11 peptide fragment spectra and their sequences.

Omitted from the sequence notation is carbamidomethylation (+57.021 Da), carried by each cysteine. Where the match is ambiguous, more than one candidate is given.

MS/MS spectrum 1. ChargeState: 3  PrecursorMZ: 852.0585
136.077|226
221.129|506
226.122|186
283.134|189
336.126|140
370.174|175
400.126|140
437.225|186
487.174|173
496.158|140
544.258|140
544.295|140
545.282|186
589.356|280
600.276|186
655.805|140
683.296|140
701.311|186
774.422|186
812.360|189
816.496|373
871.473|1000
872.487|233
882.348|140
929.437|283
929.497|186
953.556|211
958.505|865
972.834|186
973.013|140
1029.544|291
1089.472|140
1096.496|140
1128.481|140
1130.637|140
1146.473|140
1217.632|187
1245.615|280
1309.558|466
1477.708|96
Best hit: EGLHYTEVCGYDTASPNAGPLFR (prob. 99%)
Mods: only the fixed ones; Precursor mass error: -2.3 ppm; Intensity explained: 53%; Cleavages seen: 11 of 22; Measured neutral mass: 2553.154 Da
Peaks accounted for:
136.077|226 = immonium Y
221.129|506 = ?
226.122|186 = ?
283.134|189 = ?
336.126|140 = ?
370.174|175 = int(ASPN)
400.126|140 = ?
437.225|186 = ?
487.174|173 = ?
496.158|140 = ?
544.258|140 = ?
544.295|140 = ?
545.282|186 = ?
589.356|280 = y5
600.276|186 = b5
655.805|140 = ?
683.296|140 = ?
701.311|186 = b6
774.422|186 = y7
812.360|189 = b7-H2O
816.496|373 = ?
871.473|1000 = y8
872.487|233 = ?
882.348|140 = ?
929.437|283 = b8
929.497|186 = ?
953.556|211 = ?
958.505|865 = y9
972.834|186 = ?
973.013|140 = ?
1029.544|291 = y10
1089.472|140 = b9
1096.496|140 = ?
1128.481|140 = b10-H2O
1130.637|140 = ?
1146.473|140 = b10
1217.632|187 = ?
1245.615|280 = y12
1309.558|466 = b11
1477.708|96 = ?

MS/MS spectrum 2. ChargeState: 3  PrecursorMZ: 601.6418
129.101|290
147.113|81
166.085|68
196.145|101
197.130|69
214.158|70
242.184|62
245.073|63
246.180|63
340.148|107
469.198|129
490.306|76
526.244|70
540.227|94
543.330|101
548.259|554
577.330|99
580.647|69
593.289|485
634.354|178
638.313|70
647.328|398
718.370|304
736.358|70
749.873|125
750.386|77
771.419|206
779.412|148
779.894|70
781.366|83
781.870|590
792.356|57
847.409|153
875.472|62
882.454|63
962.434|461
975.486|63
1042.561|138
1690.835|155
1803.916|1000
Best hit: LKGETM(ox)DLQHGSPFVK (prob. 90%)
Mods: oxidation on M6; Precursor mass error: +0.2 ppm; Intensity explained: 18%; Cleavages seen: 8 of 15; Protein: L-lactate dehydrogenase (LDHAL6B, A0A0K0KW08); Measured neutral mass: 1801.904 Da
Peaks accounted for:
129.101|290 = y1-H2O
147.113|81 = y1
166.085|68 = ?
196.145|101 = ?
197.130|69 = y3^2
214.158|70 = ?
242.184|62 = b2
245.073|63 = ?
246.180|63 = y2
340.148|107 = ?
469.198|129 = ?
490.306|76 = y4
526.244|70 = ?
540.227|94 = ?
543.330|101 = ?
548.259|554 = ?
577.330|99 = y5
580.647|69 = ?
593.289|485 = ?
634.354|178 = y6
638.313|70 = ?
647.328|398 = ?
718.370|304 = ?
736.358|70 = ?
749.873|125 = ?
750.386|77 = ?
771.419|206 = y7
779.412|148 = ?
779.894|70 = ?
781.366|83 = y14^2
781.870|590 = ?
792.356|57 = ?
847.409|153 = ?
875.472|62 = ?
882.454|63 = y8-NH3
962.434|461 = ?
975.486|63 = ?
1042.561|138 = ?
1690.835|155 = ?
1803.916|1000 = ?

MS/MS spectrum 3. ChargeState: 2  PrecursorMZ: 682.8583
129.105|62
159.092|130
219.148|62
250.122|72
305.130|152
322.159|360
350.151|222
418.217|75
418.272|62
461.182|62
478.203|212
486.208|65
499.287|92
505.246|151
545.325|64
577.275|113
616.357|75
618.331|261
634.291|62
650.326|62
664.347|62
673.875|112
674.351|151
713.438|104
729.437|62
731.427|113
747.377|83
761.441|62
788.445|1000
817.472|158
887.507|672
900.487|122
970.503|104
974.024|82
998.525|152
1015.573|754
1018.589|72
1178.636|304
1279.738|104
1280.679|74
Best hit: WYQVGIISWGR (prob. 99%)
Mods: none; Precursor mass error: -1.2 ppm; Intensity explained: 73%; Cleavages seen: 8 of 10; Measured neutral mass: 1363.702 Da
Peaks accounted for:
129.105|62 = ?
159.092|130 = immonium W
219.148|62 = ?
250.122|72 = ?
305.130|152 = ?
322.159|360 = a2
350.151|222 = b2
418.217|75 = y3
418.272|62 = ?
461.182|62 = b3-NH3
478.203|212 = b3
486.208|65 = ?
499.287|92 = y9-H2O^2
505.246|151 = y4
545.325|64 = ?
577.275|113 = b4
616.357|75 = ?
618.331|261 = y5
634.291|62 = b5
650.326|62 = ?
664.347|62 = ?
673.875|112 = ?
674.351|151 = parent-NH3^2
713.438|104 = ?
729.437|62 = ?
731.427|113 = y6
747.377|83 = b6
761.441|62 = ?
788.445|1000 = y7
817.472|158 = ?
887.507|672 = y8
900.487|122 = ?
970.503|104 = ?
974.024|82 = ?
998.525|152 = y9-NH3
1015.573|754 = y9
1018.589|72 = ?
1178.636|304 = y10
1279.738|104 = ?
1280.679|74 = ?

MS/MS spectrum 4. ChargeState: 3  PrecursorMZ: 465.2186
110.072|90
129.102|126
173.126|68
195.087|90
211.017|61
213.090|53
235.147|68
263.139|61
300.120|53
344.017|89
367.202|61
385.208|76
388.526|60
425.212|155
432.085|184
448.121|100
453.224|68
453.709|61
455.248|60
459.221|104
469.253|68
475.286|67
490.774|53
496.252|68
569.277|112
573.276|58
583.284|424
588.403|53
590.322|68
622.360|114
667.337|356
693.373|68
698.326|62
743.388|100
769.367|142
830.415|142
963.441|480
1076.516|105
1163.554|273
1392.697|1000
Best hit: ETSLGHAEGSFMK (prob. 99%)
Mods: none; Precursor mass error: -0.3 ppm; Intensity explained: 32%; Cleavages seen: 7 of 12; Measured neutral mass: 1392.634 Da
Peaks accounted for:
110.072|90 = immonium H
129.102|126 = y1-H2O
173.126|68 = ?
195.087|90 = ?
211.017|61 = ?
213.090|53 = b2-H2O
235.147|68 = ?
263.139|61 = ?
300.120|53 = b3-H2O
344.017|89 = ?
367.202|61 = ?
385.208|76 = ?
388.526|60 = y11^3
425.212|155 = ?
432.085|184 = ?
448.121|100 = ?
453.224|68 = ?
453.709|61 = y8^2
455.248|60 = ?
459.221|104 = parent-H2O^3
469.253|68 = ?
475.286|67 = ?
490.774|53 = ?
496.252|68 = ?
569.277|112 = y5
573.276|58 = y11-H2O^2
583.284|424 = ?
588.403|53 = ?
590.322|68 = ?
622.360|114 = ?
667.337|356 = ?
693.373|68 = ?
698.326|62 = y6
743.388|100 = ?
769.367|142 = y7
830.415|142 = ?
963.441|480 = y9
1076.516|105 = y10
1163.554|273 = y11
1392.697|1000 = ?

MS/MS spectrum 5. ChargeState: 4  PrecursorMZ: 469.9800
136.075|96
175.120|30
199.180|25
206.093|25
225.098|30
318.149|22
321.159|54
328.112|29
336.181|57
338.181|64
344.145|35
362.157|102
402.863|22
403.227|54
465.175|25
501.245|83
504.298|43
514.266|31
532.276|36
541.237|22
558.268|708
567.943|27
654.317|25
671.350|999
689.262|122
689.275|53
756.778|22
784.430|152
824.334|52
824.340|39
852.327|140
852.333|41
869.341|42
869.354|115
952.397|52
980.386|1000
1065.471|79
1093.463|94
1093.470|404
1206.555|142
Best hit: SHHPDDYQILLGYYR (prob. 99%)
Mods: none; Precursor mass error: +0.3 ppm; Intensity explained: 87%; Cleavages seen: 11 of 14; Measured neutral mass: 1875.891 Da
Peaks accounted for:
136.075|96 = immonium Y
175.120|30 = y1
199.180|25 = ?
206.093|25 = ?
225.098|30 = b2
318.149|22 = ?
321.159|54 = y2-NH3
328.112|29 = int(PDD)
336.181|57 = y5^2
338.181|64 = y2
344.145|35 = b3-H2O
362.157|102 = b3
402.863|22 = ?
403.227|54 = ?
465.175|25 = int(HPDD)
501.245|83 = y3
504.298|43 = ?
514.266|31 = ?
532.276|36 = ?
541.237|22 = y4-NH3
558.268|708 = y4
567.943|27 = ?
654.317|25 = y5-NH3
671.350|999 = y5
689.262|122 = b6
689.275|53 = ?
756.778|22 = ?
784.430|152 = y6
824.334|52 = a7
824.340|39 = ?
852.327|140 = b7
852.333|41 = ?
869.341|42 = ?
869.354|115 = ?
952.397|52 = a8
980.386|1000 = b8
1065.471|79 = a9
1093.463|94 = ?
1093.470|404 = b9
1206.555|142 = b10

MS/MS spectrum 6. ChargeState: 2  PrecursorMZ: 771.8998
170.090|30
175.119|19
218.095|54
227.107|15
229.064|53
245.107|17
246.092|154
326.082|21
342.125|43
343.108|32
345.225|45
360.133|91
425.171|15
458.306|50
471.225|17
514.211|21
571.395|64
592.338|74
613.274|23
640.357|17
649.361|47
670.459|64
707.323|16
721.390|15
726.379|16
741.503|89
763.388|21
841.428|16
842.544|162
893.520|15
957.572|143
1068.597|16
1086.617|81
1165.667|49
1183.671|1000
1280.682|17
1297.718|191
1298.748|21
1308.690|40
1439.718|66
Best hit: NMNPEDTAVILGLR (prob. 99%)
Mods: none; Precursor mass error: -1.4 ppm; Intensity explained: 88%; Cleavages seen: 11 of 13; Measured neutral mass: 1541.785 Da
Peaks accounted for:
170.090|30 = ?
175.119|19 = y1
218.095|54 = a2
227.107|15 = ?
229.064|53 = b2-NH3
245.107|17 = ?
246.092|154 = b2
326.082|21 = ?
342.125|43 = b3-H2O
343.108|32 = b3-NH3
345.225|45 = y3
360.133|91 = b3
425.171|15 = ?
458.306|50 = y4
471.225|17 = ?
514.211|21 = ?
571.395|64 = y5
592.338|74 = y11^2
613.274|23 = ?
640.357|17 = y12-H2O^2
649.361|47 = y12^2
670.459|64 = y6
707.323|16 = ?
721.390|15 = ?
726.379|16 = ?
741.503|89 = y7
763.388|21 = parent-NH3^2
841.428|16 = ?
842.544|162 = y8
893.520|15 = ?
957.572|143 = y9
1068.597|16 = y10-H2O
1086.617|81 = y10
1165.667|49 = y11-H2O
1183.671|1000 = y11
1280.682|17 = y12-NH3
1297.718|191 = y12
1298.748|21 = ?
1308.690|40 = ?
1439.718|66 = ?

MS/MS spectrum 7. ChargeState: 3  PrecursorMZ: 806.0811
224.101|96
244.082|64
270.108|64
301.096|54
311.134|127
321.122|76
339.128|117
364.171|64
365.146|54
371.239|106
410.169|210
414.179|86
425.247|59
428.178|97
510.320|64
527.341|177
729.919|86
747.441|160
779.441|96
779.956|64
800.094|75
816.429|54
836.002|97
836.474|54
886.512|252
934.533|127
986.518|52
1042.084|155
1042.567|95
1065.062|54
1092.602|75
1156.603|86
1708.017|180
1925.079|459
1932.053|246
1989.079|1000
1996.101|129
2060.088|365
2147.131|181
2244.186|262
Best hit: DGPSAGCTIVTALLSLAM(ox)DRPVR (prob. 90%)
Mods: oxidation on M18; Precursor mass error: -1.5 ppm; Intensity explained: 69%; Cleavages seen: 10 of 22; Protein: Lon protease homolog, mitochondrial (LONP1, A0A8D1J7Z7); Measured neutral mass: 2415.221 Da
Peaks accounted for:
224.101|96 = ?
244.082|64 = ?
270.108|64 = b3
301.096|54 = ?
311.134|127 = ?
321.122|76 = ?
339.128|117 = b4-H2O
364.171|64 = ?
365.146|54 = ?
371.239|106 = y3
410.169|210 = b5-H2O
414.179|86 = ?
425.247|59 = ?
428.178|97 = b5
510.320|64 = y4-NH3
527.341|177 = y4
729.919|86 = y13^2
747.441|160 = y14-CH4SO^2
779.441|96 = y14^2
779.956|64 = ?
800.094|75 = parent-H2O^3
816.429|54 = ?
836.002|97 = ?
836.474|54 = ?
886.512|252 = y16^2
934.533|127 = ?
986.518|52 = y18-NH3^2
1042.084|155 = ?
1042.567|95 = ?
1065.062|54 = y20-H2O^2
1092.602|75 = ?
1156.603|86 = y10-NH3
1708.017|180 = y16-CH4SO
1925.079|459 = ?
1932.053|246 = y17
1989.079|1000 = y18
1996.101|129 = y19-CH4SO
2060.088|365 = y19
2147.131|181 = y20
2244.186|262 = y21

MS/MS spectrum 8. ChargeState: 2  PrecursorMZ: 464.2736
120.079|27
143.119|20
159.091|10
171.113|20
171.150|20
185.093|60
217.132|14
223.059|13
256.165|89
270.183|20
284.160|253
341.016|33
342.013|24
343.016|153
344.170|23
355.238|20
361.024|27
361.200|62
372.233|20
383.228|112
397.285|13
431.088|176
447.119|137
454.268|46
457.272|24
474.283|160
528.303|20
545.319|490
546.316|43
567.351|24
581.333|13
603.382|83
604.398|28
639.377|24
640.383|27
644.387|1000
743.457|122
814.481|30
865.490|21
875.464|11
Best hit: (ac)-AAVVALWR (prob. 99%)
Mods: acetylation on the N-terminus; Precursor mass error: -1.2 ppm; Intensity explained: 73%; Cleavages seen: 6 of 7; Measured neutral mass: 926.533 Da
Peaks accounted for:
120.079|27 = ?
143.119|20 = int(AV-CO)
159.091|10 = immonium W
171.113|20 = int(AV)
171.150|20 = ?
185.093|60 = b2
217.132|14 = ?
223.059|13 = ?
256.165|89 = a3
270.183|20 = int(AVV)
284.160|253 = b3
341.016|33 = ?
342.013|24 = ?
343.016|153 = ?
344.170|23 = y2-NH3
355.238|20 = ?
361.024|27 = ?
361.200|62 = y2
372.233|20 = y6^2
383.228|112 = b4
397.285|13 = ?
431.088|176 = ?
447.119|137 = ?
454.268|46 = b5
457.272|24 = ?
474.283|160 = y3
528.303|20 = ?
545.319|490 = y4
546.316|43 = ?
567.351|24 = b6
581.333|13 = ?
603.382|83 = ?
604.398|28 = ?
639.377|24 = ?
640.383|27 = ?
644.387|1000 = y5
743.457|122 = y6
814.481|30 = y7
865.490|21 = ?
875.464|11 = ?

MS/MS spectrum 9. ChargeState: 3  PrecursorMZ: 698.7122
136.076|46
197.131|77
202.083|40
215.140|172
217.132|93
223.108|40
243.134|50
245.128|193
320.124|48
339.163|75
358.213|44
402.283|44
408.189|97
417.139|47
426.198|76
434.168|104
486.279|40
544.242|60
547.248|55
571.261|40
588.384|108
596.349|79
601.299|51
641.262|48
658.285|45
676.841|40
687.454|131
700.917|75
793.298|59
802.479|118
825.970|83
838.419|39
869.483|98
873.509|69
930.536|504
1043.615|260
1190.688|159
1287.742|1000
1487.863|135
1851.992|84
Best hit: ELNSYSIPFLGADVSVVKR (prob. 99%)
Mods: none; Precursor mass error: -0.4 ppm; Intensity explained: 80%; Cleavages seen: 14 of 18; Measured neutral mass: 2093.115 Da
Peaks accounted for:
136.076|46 = immonium Y
197.131|77 = ?
202.083|40 = int(NS)
215.140|172 = a2
217.132|93 = int(PF-CO)
223.108|40 = ?
243.134|50 = b2
245.128|193 = int(PF)
320.124|48 = ?
339.163|75 = b3-H2O
358.213|44 = int(IPF)
402.283|44 = y3
408.189|97 = ?
417.139|47 = ?
426.198|76 = b4-H2O
434.168|104 = ?
486.279|40 = ?
544.242|60 = ?
547.248|55 = ?
571.261|40 = ?
588.384|108 = y5
596.349|79 = ?
601.299|51 = int(PFLGAD)
641.262|48 = ?
658.285|45 = ?
676.841|40 = ?
687.454|131 = y6
700.917|75 = y13^2
793.298|59 = ?
802.479|118 = y7
825.970|83 = y15^2
838.419|39 = ?
869.483|98 = y16^2
873.509|69 = y8
930.536|504 = y9
1043.615|260 = y10
1190.688|159 = y11
1287.742|1000 = y12
1487.863|135 = y14
1851.992|84 = y17

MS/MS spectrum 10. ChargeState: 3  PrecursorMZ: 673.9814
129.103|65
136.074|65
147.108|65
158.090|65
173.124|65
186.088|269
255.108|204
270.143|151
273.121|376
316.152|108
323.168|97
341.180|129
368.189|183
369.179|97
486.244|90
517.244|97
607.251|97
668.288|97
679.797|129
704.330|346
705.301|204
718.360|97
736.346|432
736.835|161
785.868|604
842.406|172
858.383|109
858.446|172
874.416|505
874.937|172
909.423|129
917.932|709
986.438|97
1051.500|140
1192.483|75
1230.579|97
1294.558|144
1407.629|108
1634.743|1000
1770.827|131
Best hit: ANSLYIDQEKCM(ox)TM(ox)RK (prob. 90%)
Mods: oxidation on M12 and oxidation on M14; Precursor mass error: +0.0 ppm; Intensity explained: 54%; Cleavages seen: 5 of 15; Measured neutral mass: 2018.922 Da
Peaks accounted for:
129.103|65 = y1-H2O
136.074|65 = immonium Y
147.108|65 = ?
158.090|65 = a2
173.124|65 = ?
186.088|269 = b2
255.108|204 = b3-H2O
270.143|151 = ?
273.121|376 = b3
316.152|108 = ?
323.168|97 = ?
341.180|129 = ?
368.189|183 = b4-H2O
369.179|97 = b4-NH3
486.244|90 = ?
517.244|97 = ?
607.251|97 = ?
668.288|97 = ?
679.797|129 = y10^2
704.330|346 = ?
705.301|204 = ?
718.360|97 = ?
736.346|432 = y11^2
736.835|161 = ?
785.868|604 = ?
842.406|172 = ?
858.383|109 = ?
858.446|172 = ?
874.416|505 = y13^2
874.937|172 = ?
909.423|129 = y14-NH3^2
917.932|709 = y14^2
986.438|97 = ?
1051.500|140 = y8-CH4SO
1192.483|75 = ?
1230.579|97 = ?
1294.558|144 = ?
1407.629|108 = ?
1634.743|1000 = y12
1770.827|131 = ?

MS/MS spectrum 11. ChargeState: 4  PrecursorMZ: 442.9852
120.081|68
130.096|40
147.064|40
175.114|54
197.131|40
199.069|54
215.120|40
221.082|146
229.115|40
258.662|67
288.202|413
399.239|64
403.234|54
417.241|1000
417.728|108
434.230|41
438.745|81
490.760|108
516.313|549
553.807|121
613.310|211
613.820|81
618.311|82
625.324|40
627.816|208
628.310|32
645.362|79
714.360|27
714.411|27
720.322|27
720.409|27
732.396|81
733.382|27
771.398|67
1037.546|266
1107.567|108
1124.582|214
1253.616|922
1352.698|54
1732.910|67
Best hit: RTHRGPQFGSEVELR (prob. 90%)
Mods: none; Precursor mass error: -0.7 ppm; Intensity explained: 70%; Cleavages seen: 6 of 14; Measured neutral mass: 1767.912 Da
Peaks accounted for:
120.081|68 = immonium F
130.096|40 = ?
147.064|40 = ?
175.114|54 = ?
197.131|40 = ?
199.069|54 = ?
215.120|40 = ?
221.082|146 = ?
229.115|40 = ?
258.662|67 = y4^2
288.202|413 = y2
399.239|64 = y3-H2O
403.234|54 = ?
417.241|1000 = y3
417.728|108 = ?
434.230|41 = ?
438.745|81 = ?
490.760|108 = b8^2
516.313|549 = y4
553.807|121 = ?
613.310|211 = ?
613.820|81 = ?
618.311|82 = b11-H2O^2
625.324|40 = ?
627.816|208 = ?
628.310|32 = ?
645.362|79 = y5
714.360|27 = ?
714.411|27 = ?
720.322|27 = ?
720.409|27 = ?
732.396|81 = y6
733.382|27 = ?
771.398|67 = y7-H2O
1037.546|266 = b9
1107.567|108 = ?
1124.582|214 = b10
1253.616|922 = b11
1352.698|54 = b12
1732.910|67 = ?

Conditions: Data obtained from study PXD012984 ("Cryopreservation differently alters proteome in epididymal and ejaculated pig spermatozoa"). The sample analysed here came from Sus scrofa domesticus. The sample: material: spermatozoa. Digestion: trypsin. What were the spectra measured on? TripleTOF 5600.